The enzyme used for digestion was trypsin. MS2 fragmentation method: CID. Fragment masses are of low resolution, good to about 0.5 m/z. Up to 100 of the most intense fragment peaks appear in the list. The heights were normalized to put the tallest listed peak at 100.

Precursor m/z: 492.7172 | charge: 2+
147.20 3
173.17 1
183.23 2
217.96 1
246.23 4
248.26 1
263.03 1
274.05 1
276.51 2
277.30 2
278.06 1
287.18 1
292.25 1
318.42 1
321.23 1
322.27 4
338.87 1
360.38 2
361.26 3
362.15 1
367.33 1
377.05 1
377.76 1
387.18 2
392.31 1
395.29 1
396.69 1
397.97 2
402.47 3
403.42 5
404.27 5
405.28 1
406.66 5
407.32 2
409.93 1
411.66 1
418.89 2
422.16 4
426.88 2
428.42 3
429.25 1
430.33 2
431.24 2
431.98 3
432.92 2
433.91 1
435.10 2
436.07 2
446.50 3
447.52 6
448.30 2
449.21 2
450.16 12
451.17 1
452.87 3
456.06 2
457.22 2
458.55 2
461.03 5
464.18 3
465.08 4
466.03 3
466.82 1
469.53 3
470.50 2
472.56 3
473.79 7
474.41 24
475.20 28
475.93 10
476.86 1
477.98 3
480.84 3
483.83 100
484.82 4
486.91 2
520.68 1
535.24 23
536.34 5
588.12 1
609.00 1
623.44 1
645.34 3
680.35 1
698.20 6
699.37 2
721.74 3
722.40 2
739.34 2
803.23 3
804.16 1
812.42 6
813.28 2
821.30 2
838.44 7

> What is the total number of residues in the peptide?
It has 9 residues.

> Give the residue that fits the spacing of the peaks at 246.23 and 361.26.
The observed gap, 115.03, agrees with the residue mass of aspartate (D), 115.03.

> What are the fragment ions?
147.20,y1
246.23,y2
361.26,y3
422.16,a4
430.33,y4-H2O
450.16,b4
451.17,b4 iso1
464.18,y8^2
483.83,precursor-H2O^2
535.24,y5
536.34,y5 iso1
739.34,b7
812.42,y7
813.28,y7 iso1
821.30,b8-NH3
838.44,b8

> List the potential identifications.
1. GDNYSSDVK	very strong